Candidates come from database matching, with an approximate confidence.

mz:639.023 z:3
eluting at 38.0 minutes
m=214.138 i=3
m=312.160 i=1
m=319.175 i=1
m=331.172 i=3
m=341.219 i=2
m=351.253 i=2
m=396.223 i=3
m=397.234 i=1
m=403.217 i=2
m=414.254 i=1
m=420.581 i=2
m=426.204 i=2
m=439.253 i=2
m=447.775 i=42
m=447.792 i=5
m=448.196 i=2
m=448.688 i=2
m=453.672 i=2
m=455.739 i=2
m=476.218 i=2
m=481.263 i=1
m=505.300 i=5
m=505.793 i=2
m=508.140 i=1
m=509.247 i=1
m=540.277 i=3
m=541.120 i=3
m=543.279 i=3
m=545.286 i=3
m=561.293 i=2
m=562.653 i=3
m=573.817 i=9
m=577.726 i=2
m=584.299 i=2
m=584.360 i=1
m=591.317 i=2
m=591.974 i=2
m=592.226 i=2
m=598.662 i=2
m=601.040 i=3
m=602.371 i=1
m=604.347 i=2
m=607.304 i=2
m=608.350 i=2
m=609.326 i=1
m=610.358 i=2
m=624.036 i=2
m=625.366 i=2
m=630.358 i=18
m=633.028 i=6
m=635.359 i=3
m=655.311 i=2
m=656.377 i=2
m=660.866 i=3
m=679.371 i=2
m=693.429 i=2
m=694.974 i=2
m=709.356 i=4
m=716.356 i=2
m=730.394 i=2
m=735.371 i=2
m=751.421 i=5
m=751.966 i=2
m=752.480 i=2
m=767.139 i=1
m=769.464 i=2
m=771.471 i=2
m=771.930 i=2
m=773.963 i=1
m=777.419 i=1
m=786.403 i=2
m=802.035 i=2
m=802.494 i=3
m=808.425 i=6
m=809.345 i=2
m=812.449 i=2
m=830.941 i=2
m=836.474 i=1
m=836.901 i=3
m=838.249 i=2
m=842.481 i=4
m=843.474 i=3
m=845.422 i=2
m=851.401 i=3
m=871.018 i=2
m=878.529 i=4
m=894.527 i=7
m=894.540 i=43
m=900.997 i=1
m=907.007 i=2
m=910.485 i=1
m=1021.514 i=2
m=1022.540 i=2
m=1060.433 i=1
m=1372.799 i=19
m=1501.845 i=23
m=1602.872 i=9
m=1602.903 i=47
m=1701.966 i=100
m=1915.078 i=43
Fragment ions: 1701.97: y16; 1915.08: precursor; 447.78: y9^2; 1501.85: y14; 1372.80: y13; 630.36: y12^2; 1602.87: y15; 573.82: y11^2; 894.53: y9; 633.03: precursor-H2O^3; 751.42: y14^2; 842.48: y16-H2O^2; 543.28: b5; 396.22: b4-H2O; 656.38: b6; 769.46: b7; 730.39: b14^2; 439.25: y9-NH3^2; 1021.51: b9; 584.36: y6; 901.00: y17^2
Best hit: [Carbamidomethyl]-GVVTEIIHDPGRGAPLAR (confidence 80%)
Observed mass: 1914.047 Da

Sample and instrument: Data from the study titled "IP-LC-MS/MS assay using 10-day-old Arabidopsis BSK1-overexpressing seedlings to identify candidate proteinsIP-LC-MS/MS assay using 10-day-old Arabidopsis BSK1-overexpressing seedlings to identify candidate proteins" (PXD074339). The biological material was derived from Arabidopsis thaliana. Sample details: material: seedlings; time: 10 days; extract: anti-GFP immunoprecipitation. Digested with trypsin. Data were collected with CID fragmentation on timsTOF Pro.